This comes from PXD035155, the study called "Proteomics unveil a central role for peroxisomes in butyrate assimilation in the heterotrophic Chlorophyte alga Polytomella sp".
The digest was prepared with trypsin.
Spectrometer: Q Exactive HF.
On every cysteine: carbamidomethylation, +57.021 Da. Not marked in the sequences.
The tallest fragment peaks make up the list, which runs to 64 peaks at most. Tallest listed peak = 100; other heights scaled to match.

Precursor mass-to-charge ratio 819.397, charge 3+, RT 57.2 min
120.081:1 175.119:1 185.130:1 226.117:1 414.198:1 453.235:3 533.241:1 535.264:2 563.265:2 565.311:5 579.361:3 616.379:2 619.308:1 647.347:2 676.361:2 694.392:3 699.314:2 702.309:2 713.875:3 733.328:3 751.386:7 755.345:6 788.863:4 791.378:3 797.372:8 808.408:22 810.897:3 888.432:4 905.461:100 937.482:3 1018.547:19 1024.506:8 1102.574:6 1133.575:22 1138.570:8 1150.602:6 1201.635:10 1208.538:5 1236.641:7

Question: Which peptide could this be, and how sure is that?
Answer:
1) LAACFLDSM[+15.9949]ANLDLPGWGYGIR: almost certain

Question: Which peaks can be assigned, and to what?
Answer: [(175.12, "y(1)"), (565.31, "y(5)"), (751.39, "y(6)"), (808.41, "y(7)"), (905.46, "y(8)"), (453.24, "y(8)^2+"), (1018.55, "y(9)"), (1133.58, "y(10)"), (185.13, "b(2)"), (563.27, "b(5)"), (791.38, "b(7)"), (888.43, "y(8)-NH3"), (414.20, "ANLD internal"), (120.08, "imm(F)")]

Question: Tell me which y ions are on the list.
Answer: y1, y5, y6, y7, y8, y9 and y10.

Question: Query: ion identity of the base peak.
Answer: m/z 905.461 is labelled y(8), which refers to the last 8 residues (PGWGYGIR), charge 1+.

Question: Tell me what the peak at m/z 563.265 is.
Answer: It is b(5) at m/z 563.265: the first 5 residues (LAACF), charge 1+.

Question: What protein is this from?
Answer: Alpha-1,4 glucan phosphorylase (PPAR00522_LOCUS10682, A0A7S0V133, Polytomella parva), residues 173 to 194.